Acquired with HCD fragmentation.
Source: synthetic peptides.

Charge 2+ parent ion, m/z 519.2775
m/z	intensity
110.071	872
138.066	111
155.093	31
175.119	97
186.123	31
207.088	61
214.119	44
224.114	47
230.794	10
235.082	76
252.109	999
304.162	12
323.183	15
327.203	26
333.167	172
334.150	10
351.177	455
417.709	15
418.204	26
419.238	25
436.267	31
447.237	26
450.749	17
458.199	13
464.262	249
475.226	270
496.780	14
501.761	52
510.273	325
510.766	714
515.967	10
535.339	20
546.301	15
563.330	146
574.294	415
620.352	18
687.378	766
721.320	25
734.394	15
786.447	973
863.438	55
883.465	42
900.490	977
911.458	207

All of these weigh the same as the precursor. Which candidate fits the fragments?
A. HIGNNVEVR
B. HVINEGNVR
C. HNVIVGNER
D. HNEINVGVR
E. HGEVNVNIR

Answer: C (HNVIVGNER). The b and y ions that match come to 4 for A, 6 for B, 16 for C, 6 for D and 4 for E.

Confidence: 0.99
Fragment matches: {"110.071": "immonium H", "175.119": "y1", "186.123": "internal NV-CO", "214.119": "internal NV", "224.114": "a2", "235.082": "b2-NH3", "252.109": "b2", "304.162": "y2", "323.183": "a3", "327.203": "internal NVI", "333.167": "b3-H2O", "334.150": "b3-NH3", "351.177": "b3", "418.204": "y3", "436.267": "a4", "447.237": "b4-NH3", "450.749": "y8^2", "458.199": "y4-NH3", "464.262": "b4", "475.226": "y4", "510.273": "p-H2O^2", "510.766": "p-NH3^2", "535.339": "a5", "546.301": "b5-NH3", "563.330": "b5", "574.294": "y5", "620.352": "b6", "687.378": "y6", "734.394": "b7", "786.447": "y7", "863.438": "b8", "883.465": "y8-NH3", "900.490": "y8"}